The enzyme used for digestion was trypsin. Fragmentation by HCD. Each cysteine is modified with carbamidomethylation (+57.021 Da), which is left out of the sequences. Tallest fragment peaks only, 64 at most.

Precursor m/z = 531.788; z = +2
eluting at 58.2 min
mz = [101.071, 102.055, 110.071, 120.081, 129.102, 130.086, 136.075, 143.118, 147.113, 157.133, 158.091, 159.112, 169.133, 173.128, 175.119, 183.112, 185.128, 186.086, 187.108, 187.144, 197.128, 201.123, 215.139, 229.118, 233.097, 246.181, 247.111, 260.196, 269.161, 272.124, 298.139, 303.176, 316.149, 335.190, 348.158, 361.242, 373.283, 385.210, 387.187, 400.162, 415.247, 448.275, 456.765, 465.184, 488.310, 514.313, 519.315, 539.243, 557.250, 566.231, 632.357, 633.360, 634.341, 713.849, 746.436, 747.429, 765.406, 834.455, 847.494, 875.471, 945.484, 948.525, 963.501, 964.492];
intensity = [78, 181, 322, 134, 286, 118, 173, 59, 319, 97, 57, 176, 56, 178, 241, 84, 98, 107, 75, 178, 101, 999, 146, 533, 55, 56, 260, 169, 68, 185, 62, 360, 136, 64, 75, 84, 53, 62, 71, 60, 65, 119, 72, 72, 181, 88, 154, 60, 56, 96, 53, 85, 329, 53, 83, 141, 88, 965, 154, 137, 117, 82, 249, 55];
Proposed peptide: VESLDASTLK
ID confidence: 99%
Next best: nothing close
Calculated mass: 1061.5605 Da | Bond coverage: 9 of 9 | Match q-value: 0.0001 | Measured neutral mass: 1061.561 Da | Stretches of unproven order: none
Matched peaks:
imm(E)	102.055
y1-H2O	129.102
y1-NH3	130.086
y1	147.113
TL-CO internal	187.144
TL-H2O internal	197.128
a2	201.123
TL internal	215.139
b2	229.118
y2	260.196
b3-H2O	298.139
b3	316.149
y3	361.242
SLDA internal	387.187
y4	448.275
y5	519.315
y6	634.341
y7	747.429
y8	834.455
y9-H2O	945.484
y9	963.501